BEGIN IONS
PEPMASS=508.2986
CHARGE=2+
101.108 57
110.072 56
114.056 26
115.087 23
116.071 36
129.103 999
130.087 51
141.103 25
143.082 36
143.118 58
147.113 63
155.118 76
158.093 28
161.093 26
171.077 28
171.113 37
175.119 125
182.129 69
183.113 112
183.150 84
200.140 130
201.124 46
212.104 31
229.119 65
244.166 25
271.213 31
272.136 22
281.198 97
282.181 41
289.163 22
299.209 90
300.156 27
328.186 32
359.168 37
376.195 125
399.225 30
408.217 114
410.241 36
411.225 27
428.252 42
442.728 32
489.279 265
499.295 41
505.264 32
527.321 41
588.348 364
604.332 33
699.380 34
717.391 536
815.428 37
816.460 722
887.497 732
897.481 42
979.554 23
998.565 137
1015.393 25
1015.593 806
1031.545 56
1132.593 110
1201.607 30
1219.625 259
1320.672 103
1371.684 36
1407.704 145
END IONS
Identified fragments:
175.119  y1
289.163  y2
376.195  y3
489.279  y4
588.348  y5
717.391  y6
816.460  y7
887.497  y8
200.140  b2
299.209  b3
428.252  b4
527.321  b5
158.093  y1-NH3
272.136  y2-NH3
359.168  y3-NH3
699.380  y6-H2O
182.129  b2-H2O
183.113  b2-NH3
281.198  b3-H2O
282.181  b3-NH3
410.241  b4-H2O
411.225  b4-NH3
101.108  a1
271.213  a3
499.295  precursor-H2O++
1015.593  precursor
143.118  internal AV-CO
171.113  internal AV
201.124  internal IS
229.119  internal VE
300.156  internal AVE
328.186  internal VEV
399.225  internal AVEV
Ranking:
1. KAVEVISNR (high, 99%)
Matched intensity: 64%
Backbone bonds with an ion: 8 of 8
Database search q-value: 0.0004
Organism: Mus musculus
Precursor neutral mass: 1014.583 Da
Order not fixed by the main ion series: none

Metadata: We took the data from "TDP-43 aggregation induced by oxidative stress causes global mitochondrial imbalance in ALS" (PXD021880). Derived from Mus musculus. Digestion protease: trypsin. Data were collected on Q Exactive HF. Charge deconvolution was applied to those fragments whose charge was readable.